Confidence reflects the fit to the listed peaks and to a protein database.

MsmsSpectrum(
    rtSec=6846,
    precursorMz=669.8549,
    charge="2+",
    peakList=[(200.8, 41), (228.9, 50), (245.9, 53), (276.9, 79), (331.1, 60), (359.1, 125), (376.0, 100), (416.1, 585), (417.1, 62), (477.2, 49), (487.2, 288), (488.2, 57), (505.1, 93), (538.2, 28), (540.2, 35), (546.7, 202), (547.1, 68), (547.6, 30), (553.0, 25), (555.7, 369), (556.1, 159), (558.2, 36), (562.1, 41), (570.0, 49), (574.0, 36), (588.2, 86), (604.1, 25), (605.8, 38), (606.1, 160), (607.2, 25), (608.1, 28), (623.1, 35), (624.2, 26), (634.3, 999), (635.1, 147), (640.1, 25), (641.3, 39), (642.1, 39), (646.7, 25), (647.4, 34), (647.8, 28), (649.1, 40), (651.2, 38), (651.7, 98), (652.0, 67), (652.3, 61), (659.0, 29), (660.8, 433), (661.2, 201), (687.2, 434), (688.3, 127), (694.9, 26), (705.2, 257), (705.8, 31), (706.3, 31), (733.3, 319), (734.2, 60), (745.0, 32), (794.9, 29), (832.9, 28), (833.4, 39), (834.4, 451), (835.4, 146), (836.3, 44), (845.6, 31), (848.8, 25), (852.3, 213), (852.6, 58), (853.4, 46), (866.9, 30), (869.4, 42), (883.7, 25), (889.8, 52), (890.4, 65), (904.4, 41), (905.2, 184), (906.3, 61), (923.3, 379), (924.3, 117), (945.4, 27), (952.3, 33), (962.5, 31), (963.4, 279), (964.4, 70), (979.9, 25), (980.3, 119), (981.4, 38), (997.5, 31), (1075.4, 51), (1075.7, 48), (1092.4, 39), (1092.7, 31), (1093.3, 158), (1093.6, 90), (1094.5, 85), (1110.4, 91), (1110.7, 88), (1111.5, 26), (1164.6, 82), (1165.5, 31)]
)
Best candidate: DLFETVFAGLAR
Estimated probability: 99%
Other possibilities: none close
Elemental formula: C62H95N15O18; Theoretical neutral mass: 1337.6980 Da; Share of listed intensity explained: 71%; Cleavages seen: 9 of 11; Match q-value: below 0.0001; Stretches of unproven order: D1-L2, L10-A11
Ions assigned: 359.1 = y3, 416.1 = y4, 487.2 = y5, 634.3 = y6, 733.3 = y7, 834.4 = y8, 963.4 = y9, 1110.4 = y10, 555.7 = y10^2, 376.0 = b3, 505.1 = b4, 606.1 = b5, 705.2 = b6, 852.3 = b7, 923.3 = b8, 980.3 = b9, 1164.6 = b11, 945.4 = y9-18, 1092.4 = y10-18, 546.7 = y10-18^2, 588.2 = b5-18, 687.2 = b6-18, 905.2 = b8-18, 1075.4 = b10-18, 477.2 = a4, 952.3 = a9, 660.8 = parent-18^2, 417.1 = y4 M+1, 488.2 = y5 M+1, 607.2 = b5 M+1, 635.1 = y6 M+1, 688.3 = b6-18 M+1, 734.2 = y7 M+1, 835.4 = y8 M+1, 906.3 = b8-18 M+1, 924.3 = b8 M+1, 964.4 = y9 M+1, 981.4 = b9 M+1, 1165.5 = b11 M+1

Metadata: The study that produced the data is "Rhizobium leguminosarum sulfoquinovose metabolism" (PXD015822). The sample under study is from Rhizobium cf. leguminosarum. The sample: material: whole cell lysate; treatment: sulfoquinovose. The proteins had been digested by trypsin. The fragmentation method was CID, and the measurements were made on LTQ Orbitrap Elite. Fragment masses are of low resolution, good to about 0.5 m/z.